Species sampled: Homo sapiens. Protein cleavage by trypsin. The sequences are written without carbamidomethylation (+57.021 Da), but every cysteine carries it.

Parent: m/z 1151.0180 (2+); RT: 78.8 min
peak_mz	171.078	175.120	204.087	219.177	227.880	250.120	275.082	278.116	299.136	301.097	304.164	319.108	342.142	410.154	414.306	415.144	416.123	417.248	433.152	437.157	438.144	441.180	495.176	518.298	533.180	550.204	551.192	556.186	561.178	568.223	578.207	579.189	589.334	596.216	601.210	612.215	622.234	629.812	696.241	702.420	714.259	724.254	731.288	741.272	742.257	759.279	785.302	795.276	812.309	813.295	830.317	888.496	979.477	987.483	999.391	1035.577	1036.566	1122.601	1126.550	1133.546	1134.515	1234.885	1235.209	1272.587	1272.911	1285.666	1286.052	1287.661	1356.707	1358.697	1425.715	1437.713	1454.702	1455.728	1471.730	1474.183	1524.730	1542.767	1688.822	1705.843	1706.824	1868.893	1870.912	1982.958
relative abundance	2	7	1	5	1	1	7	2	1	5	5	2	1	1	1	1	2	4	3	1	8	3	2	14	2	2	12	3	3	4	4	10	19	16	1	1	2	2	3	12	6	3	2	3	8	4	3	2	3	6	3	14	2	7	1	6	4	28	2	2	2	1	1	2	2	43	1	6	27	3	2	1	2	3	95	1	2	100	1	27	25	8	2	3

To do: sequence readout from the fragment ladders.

Since the precursor at m/z 1151.0180 has charge 2+, its neutral mass is 2300.021 Da.

Series: y; read from: C-terminus; start: water plus a proton (19.018):
y1 175.120: +156.102 = R
y2 304.164: +129.044 = E
y3 417.248: +113.084 = L/I
y4 518.298: +101.050 = T
y5 589.334: +71.036 = A
y6 702.420: +113.086 = L/I
y7 888.496: +186.076 = W
y8 1035.577: +147.081 = F
y9 1122.601: +87.024 = S
y10 1285.666: +163.065 = Y
y11 1356.707: +71.041 = A
y12 1471.730: +115.023 = a gap consistent with D
y13 1542.767: +71.037 = A
y14 1705.843: +163.076 = Y
y15 1868.893: +163.050 = Y
Intact peptide (MH+) less the final y ion: 432.14 = a gap that this step does not resolve

b ions read from the N-terminal end; the starting point is a proton (1.007):
b(n) 319.108: +318.101 = a gap that this step does not resolve
b(n) 433.152: +114.044 = N
b(n) 596.216: +163.064 = Y
b(n) 759.279: +163.063 = Y
b(n) 830.317: +71.038 = A

The steps fix <318.101>NYYA<115.023>AYSFWLATLER, where a mass stands for residues that they leave open. Any L could be I.

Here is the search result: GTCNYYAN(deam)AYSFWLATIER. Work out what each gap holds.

GTC(cam) weighs 318.100, for the gap of 318.101.
N(deam) weighs 115.027, for the gap of 115.023.
The whole peptide comes to 2300.021 Da, against 2300.021 measured.

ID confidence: 99%
Assigned peaks: 175.120 -> y1, 250.120 -> NY-CO internal, 275.082 -> CN internal, 278.116 -> NY internal, 301.097 -> b3-H2O, 304.164 -> y2, 319.108 -> b3, 415.144 -> b4-H2O, 416.123 -> b4-NH3, 417.248 -> y3, 433.152 -> b4, 438.144 -> CNY internal, 441.180 -> NYY internal, 518.298 -> y4, 568.223 -> a5, 578.207 -> b5-H2O, 579.189 -> b5-NH3, 589.334 -> y5, 596.216 -> b5, 601.210 -> CNYY internal, 702.420 -> y6, 731.288 -> a6, 741.272 -> b6-H2O, 742.257 -> b6-NH3, 759.279 -> b6, 812.309 -> b7-H2O, 813.295 -> b7-NH3, 830.317 -> b7, 888.496 -> y7, 1035.577 -> y8, 1122.601 -> y9, 1285.666 -> y10, 1356.707 -> y11, 1454.702 -> y12-NH3, 1471.730 -> y12, 1542.767 -> y13, 1688.822 -> y14-NH3, 1705.843 -> y14, 1868.893 -> y15, 1982.958 -> y16